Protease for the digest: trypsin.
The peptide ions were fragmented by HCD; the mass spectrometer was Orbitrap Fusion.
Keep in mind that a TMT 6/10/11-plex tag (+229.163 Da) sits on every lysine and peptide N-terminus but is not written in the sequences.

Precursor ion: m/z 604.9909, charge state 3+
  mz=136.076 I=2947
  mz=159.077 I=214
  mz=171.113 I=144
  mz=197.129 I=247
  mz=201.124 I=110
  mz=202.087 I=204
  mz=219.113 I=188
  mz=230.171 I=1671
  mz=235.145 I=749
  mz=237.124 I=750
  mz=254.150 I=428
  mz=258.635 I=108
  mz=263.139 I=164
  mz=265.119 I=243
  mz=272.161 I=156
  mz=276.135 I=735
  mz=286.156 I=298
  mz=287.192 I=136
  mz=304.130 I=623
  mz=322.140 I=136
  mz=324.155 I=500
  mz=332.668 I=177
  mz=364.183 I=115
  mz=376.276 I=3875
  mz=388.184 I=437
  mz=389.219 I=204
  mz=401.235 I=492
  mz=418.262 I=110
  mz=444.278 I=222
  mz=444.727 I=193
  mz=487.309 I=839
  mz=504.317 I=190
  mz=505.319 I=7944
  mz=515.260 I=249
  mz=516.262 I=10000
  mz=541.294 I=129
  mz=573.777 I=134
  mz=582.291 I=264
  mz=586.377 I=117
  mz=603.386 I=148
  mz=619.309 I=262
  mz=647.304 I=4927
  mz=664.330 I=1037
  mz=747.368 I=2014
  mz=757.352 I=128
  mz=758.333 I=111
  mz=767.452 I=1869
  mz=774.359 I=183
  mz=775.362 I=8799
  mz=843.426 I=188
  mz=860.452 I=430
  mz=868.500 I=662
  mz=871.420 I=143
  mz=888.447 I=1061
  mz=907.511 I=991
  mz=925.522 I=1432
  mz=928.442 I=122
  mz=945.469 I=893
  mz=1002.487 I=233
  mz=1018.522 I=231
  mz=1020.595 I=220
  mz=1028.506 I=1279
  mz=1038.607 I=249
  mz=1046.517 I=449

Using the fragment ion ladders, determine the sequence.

Precursor m/z = 604.9909, charge = 3+, neutral mass = 1811.951 Da.

y ions, from the C-terminus, starting at water plus a proton (19.018):
y1 376.276: +357.258 = K(+229.16)
y2 505.319: +129.043 = E
y4 767.452: +262.133 = a gap, perhaps V + Y
y5 868.500: +101.048 = T
y6 925.522: +57.022 = G
y7 1038.607: +113.085 = L/I
Whole peptide (MH+) minus the last y ion: 774.35 = an unassigned stretch

b ladder as read from the N-terminus, with a proton (1.007) as the base:
b1 287.192: +286.185 = G with the terminal +229.16
b2 401.235: +114.043 = N
b3 516.262: +115.027 = D
b4 647.304: +131.042 = M
b5 775.362: +128.058 = Q
b6 888.447: +113.085 = L/I
b7 945.469: +57.022 = G
b8 1046.517: +101.048 = T

From these steps alone: GNDMQLGT[262.133 Da]EK. Mass does not tell L from I, so L stands for either.

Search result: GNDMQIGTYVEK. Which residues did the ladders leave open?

262.133 Da is YV, whose residues add up to 262.132.
Whole peptide: calculated 1811.949 Da, measured 1811.951.

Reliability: very strong, 99%
What each peak is:
ion	m/z
y1+	376.276
y2+	505.319
y4+	767.452
y5+	868.500
y6+	925.522
y7+	1038.607
b1+	287.192
b2+	401.235
b3+	516.262
b4+	647.304
b5+	775.362
b6+	888.447
b7+	945.469
b8+	1046.517
y2-H2O+	487.309
y3-H2O+	586.377
y6-H2O+	907.511
y7-H2O+	1020.595
b5-H2O+	757.352
b5-NH3+	758.333
b6-NH3+	871.420
b7-NH3+	928.442
b8-H2O+	1028.506
a4+	619.309
a5+	747.368
a6+	860.452
a8+	1018.522
internal GT	159.077
internal IG	171.113
internal YV-CO	235.145
internal TY-CO	237.124
internal IGT-H2O	254.150
internal YV	263.139
internal TY	265.119
internal IGT	272.161
internal GTY-H2O	304.130
internal GTY	322.140
imm(Y)	136.076
tag ion	230.171